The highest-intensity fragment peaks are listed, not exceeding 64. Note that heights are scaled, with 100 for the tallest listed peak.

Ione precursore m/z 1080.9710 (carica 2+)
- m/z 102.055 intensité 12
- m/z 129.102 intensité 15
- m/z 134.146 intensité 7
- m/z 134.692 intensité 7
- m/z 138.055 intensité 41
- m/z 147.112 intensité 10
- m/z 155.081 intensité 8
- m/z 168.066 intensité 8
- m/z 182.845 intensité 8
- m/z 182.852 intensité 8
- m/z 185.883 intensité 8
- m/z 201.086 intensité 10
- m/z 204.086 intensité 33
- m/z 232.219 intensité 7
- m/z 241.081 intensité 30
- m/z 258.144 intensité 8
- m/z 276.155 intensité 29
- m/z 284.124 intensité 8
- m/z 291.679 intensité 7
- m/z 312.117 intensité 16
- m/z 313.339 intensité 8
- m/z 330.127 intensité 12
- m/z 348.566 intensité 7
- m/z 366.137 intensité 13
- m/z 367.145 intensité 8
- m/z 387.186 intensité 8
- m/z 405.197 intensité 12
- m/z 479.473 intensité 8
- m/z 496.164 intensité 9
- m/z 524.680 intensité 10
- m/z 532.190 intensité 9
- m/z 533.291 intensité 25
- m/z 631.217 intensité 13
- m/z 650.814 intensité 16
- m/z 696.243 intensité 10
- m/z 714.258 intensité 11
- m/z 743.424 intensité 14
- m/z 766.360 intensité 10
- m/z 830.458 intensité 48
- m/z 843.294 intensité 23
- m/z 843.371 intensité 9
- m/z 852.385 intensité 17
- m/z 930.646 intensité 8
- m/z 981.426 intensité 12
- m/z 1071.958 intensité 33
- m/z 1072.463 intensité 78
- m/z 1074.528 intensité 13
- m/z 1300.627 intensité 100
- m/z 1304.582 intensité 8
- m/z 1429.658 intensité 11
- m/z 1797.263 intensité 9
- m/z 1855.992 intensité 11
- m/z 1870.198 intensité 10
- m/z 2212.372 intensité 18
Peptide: EAEEGDTEPEEDSPLKEEK (confidence 0.99)
Mods: none; Formula: C88H137N21O42; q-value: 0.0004; Protein: Trans-golgi network protein 2 (TGOLN2, A0A3Q2KP35); Species: Equus caballus
Assigned peaks:
mz,ion
102.055,a1
129.102,y1-H2O
147.112,y1
201.086,b2
258.144,y2-H2O
276.155,y2
312.117,b3-H2O
330.127,b3
387.186,y3-H2O
405.197,y3
533.291,y4
631.217,b6
650.814,y11²⁺
714.258,b7-H2O
743.424,y6
830.458,y7
843.294,b8-H2O
843.371,y15-NH3²⁺
1071.958,parent-H2O²⁺
1072.463,parent-NH3²⁺
1074.528,y9
1300.627,y11
1429.658,y12

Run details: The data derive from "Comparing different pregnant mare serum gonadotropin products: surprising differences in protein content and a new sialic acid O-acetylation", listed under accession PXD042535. The sample originates from Equus caballus. Recorded for this sample: material: pregnant mare serum gonadotropin product; product: company D. Proteolytic enzyme: trypsin. Acquisition was done on Q Exactive.